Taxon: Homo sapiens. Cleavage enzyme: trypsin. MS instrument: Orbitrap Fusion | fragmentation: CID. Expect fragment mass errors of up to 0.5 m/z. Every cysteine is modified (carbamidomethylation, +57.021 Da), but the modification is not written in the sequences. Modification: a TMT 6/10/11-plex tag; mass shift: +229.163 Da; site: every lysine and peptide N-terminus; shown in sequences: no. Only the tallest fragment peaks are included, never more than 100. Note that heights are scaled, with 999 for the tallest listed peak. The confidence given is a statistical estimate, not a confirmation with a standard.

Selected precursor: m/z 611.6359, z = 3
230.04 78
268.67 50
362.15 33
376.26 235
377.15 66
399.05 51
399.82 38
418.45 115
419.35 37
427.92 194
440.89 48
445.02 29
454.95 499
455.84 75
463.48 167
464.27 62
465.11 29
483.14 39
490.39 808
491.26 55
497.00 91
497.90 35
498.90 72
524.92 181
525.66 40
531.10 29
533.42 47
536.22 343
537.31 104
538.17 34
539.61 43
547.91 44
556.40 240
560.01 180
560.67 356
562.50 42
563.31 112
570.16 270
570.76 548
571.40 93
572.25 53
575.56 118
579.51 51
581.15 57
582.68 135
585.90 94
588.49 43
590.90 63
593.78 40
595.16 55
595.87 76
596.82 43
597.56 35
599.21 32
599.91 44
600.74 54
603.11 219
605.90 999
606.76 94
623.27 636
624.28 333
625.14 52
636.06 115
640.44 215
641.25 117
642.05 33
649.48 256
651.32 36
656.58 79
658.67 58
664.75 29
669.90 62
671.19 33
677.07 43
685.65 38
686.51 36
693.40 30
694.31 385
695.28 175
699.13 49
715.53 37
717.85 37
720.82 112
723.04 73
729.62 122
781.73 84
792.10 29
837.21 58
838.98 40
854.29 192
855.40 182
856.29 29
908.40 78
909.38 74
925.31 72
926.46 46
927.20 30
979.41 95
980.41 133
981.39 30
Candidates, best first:
- PHVCGQACASCK 0.99
Chemical formula: C69[13C]8H127N21[15N]2O22S3; Calculated mass: 1831.8897 Da; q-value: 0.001; Protein match: Laminin subunit alpha-5 (LAMA5, O15230); Residues: 801-812; Taxon: Homo sapiens; Measured neutral mass: 1831.886 Da; Residues whose order the peaks leave open: P1-V3, C4-Q6
Peak labels: 376.26 (y1), 536.22 (y2), 623.27 (y3), 694.31 (y4), 854.29 (y5), 427.92 (y5++), 925.31 (y6), 463.48 (y6++), 636.06 (y9++), 563.31 (b3), 908.40 (b6), 454.95 (b6++), 979.41 (b7), 490.39 (b7++), 570.76 (b8++), 649.48 (b10++), 729.62 (b11++), 640.44 (b10-H2O++), 377.15 (y1 isotope), 537.31 (y2 isotope), 624.28 (y3 isotope), 695.28 (y4 isotope), 926.46 (y6 isotope)